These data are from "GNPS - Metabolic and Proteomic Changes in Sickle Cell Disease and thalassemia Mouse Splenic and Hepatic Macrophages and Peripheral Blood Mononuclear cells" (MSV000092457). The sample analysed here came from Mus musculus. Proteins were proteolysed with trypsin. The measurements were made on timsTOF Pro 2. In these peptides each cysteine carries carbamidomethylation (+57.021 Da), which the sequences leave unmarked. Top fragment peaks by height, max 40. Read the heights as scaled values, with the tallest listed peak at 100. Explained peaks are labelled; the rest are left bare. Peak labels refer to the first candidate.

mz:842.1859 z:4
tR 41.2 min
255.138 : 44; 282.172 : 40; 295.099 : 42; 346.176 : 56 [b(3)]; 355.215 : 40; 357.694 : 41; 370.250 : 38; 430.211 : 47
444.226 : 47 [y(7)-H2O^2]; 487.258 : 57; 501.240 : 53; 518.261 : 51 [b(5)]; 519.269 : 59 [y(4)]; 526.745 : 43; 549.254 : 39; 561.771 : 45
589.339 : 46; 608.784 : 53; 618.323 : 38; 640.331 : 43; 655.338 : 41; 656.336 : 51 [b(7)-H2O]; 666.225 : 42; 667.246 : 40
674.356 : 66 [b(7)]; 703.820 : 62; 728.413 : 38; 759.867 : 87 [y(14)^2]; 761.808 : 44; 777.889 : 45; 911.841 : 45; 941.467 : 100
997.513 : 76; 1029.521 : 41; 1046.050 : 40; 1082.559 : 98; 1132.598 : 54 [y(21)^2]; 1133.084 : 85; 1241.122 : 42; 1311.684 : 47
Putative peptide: M[Oxidation]VVTAVGVNSQTGIIFTLLGAGGEEEEKKDEK (60%)
Observed mass: 3364.714 Da